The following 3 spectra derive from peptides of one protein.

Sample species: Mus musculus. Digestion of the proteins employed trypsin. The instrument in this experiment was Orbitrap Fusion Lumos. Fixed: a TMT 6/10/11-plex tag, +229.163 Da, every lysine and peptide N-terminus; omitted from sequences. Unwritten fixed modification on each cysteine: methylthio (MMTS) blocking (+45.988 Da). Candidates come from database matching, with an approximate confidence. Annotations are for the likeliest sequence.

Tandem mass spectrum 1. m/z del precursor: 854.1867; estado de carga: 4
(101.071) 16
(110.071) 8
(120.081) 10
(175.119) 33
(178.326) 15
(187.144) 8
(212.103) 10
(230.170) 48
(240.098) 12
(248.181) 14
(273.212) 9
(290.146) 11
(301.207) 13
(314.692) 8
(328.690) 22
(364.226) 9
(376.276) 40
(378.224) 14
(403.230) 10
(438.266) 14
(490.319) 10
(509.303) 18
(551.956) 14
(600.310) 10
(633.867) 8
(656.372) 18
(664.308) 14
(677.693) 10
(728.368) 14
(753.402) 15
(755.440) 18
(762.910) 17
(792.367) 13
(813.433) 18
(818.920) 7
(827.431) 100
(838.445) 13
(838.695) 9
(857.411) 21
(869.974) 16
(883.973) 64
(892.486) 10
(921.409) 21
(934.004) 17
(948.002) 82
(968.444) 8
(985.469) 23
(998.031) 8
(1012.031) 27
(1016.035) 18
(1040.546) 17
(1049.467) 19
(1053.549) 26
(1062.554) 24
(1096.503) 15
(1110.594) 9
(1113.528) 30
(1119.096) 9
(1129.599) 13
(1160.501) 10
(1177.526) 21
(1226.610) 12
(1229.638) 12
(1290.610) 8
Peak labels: 101.071 immonium Q; 110.071 immonium H; 120.081 immonium F; 175.119 y1; 230.170 tag ion; 273.212 a1; 290.146 y2; 301.207 b1; 328.690 b4^2; 378.224 b5^2; 403.230 y3; 438.266 b2; 509.303 b3; 551.956 b12^3; 600.310 y5-CH4SO; 633.867 b9^2; 656.372 b4; 664.308 y5; 728.368 y6-CH4SO; 755.440 b5; 762.910 b11^2; 792.367 y6; 818.920 b12-NH3^2; 827.431 b12^2; 857.411 y7-CH4SO; 883.973 b13^2; 921.409 y7; 948.002 b14^2; 985.469 y8-CH4SO; 1012.031 b15^2; 1049.467 y8; 1053.549 b16-H2O^2; 1062.554 b16^2; 1110.594 b17-NH3^2; 1113.528 y9-CH4SO; 1119.096 b17^2; 1160.501 y9-NH3; 1177.526 y9; 1226.610 y10-CH4SO; 1290.610 y10
Proposed peptide: AHAFVVQQREEELQQTLQQEQNM[Oxidation]LDR
Assignment confidence: 0.90

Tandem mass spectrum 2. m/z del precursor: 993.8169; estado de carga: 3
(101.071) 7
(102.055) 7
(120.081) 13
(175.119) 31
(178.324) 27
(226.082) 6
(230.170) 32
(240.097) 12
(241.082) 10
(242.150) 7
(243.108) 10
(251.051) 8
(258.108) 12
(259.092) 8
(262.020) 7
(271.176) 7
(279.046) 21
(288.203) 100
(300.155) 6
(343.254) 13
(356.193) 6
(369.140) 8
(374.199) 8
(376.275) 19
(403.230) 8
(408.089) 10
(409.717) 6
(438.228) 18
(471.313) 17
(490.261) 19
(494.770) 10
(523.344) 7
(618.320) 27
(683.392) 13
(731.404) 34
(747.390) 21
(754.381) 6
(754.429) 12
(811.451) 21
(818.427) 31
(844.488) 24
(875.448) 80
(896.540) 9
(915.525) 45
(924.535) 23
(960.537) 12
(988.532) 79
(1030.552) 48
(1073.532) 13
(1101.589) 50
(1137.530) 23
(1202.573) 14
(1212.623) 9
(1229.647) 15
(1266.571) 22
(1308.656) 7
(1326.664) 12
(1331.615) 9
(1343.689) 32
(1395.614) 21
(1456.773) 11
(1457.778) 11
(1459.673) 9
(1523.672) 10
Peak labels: 101.071 immonium Q; 102.055 immonium E; 175.119 y1; 230.170 tag ion; 240.097 internal EQ-H2O; 241.082 internal EE-H2O; 242.150 internal QL; 243.108 internal NQ; 251.051 internal CE-CO; 258.108 internal EQ; 259.092 internal EE; 271.176 y2-NH3; 279.046 internal CE; 288.203 y2; 300.155 internal DAL; 343.254 b1; 356.193 internal QLN; 403.230 y3; 408.089 internal CEE; 471.313 b2; 490.261 y4; 618.320 y5; 683.392 b4-CH4SO; 731.404 y6; 747.390 b4; 754.429 b5-CH4SO; 811.451 b6-CH4SO; 818.427 b5; 844.488 y7; 875.448 b6; 915.525 y8; 924.535 b7-CH4SO; 960.537 a7; 988.532 b7; 1030.552 y9; 1073.532 b8-CH4SO; 1101.589 y10; 1137.530 b8; 1202.573 b9-CH4SO; 1212.623 y11-NH3; 1229.647 y11; 1266.571 b9; 1326.664 y12-NH3; 1331.615 b10-CH4SO; 1343.689 y12; 1395.614 b10; 1456.773 y13; 1457.778 y13 M+1; 1459.673 b11-CH4SO; 1523.672 b11
Proposed peptide: LQM[Oxidation]EAGLCEEQLNQADALLQSDIR
Assignment confidence: 0.99

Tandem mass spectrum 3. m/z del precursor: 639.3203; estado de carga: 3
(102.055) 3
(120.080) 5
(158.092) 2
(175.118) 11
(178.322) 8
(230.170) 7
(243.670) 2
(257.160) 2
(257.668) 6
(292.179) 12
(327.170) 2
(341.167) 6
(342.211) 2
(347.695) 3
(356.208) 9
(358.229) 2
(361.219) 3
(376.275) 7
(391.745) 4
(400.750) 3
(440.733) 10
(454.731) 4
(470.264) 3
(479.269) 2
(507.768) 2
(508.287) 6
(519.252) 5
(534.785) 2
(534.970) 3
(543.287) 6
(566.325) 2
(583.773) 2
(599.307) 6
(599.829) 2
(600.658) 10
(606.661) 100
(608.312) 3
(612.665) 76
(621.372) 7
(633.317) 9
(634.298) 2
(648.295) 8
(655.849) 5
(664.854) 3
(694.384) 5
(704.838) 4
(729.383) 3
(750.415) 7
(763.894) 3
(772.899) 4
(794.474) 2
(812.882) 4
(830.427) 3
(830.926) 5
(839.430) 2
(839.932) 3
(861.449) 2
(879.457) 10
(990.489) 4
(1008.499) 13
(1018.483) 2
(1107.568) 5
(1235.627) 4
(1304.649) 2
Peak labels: 102.055 immonium E; 120.080 immonium F; 158.092 y1-NH3; 175.118 y1; 230.170 tag ion; 257.160 y2-NH3; 257.668 b2^2; 292.179 b3-H3PO4^2; 341.167 b3^2; 356.208 b4-H3PO4^2; 358.229 b1; 361.219 y3; 454.731 b5^2; 470.264 b6-H3PO4^2; 508.287 y4; 519.252 b6^2; 534.785 b7-H3PO4^2; 583.773 b7^2; 599.307 b8-H3PO4^2; 606.661 p-H3PO4^3; 621.372 y5; 633.317 p-H2O^3; 648.295 b8^2; 655.849 b9-H3PO4^2; 704.838 b9^2; 729.383 b10-H3PO4^2; 750.415 y6; 772.899 b11-H3PO4^2; 812.882 b11-H2O^2; 861.449 y7-H2O; 879.457 y7; 990.489 y8-H2O; 1008.499 y8; 1107.568 y9; 1235.627 y10; 1304.649 y11-H3PO4
Proposed peptide: QRS[Phospho]QVEEELFSVR
Assignment confidence: 0.99

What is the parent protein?
Plectin (Plec, Q9QXS1).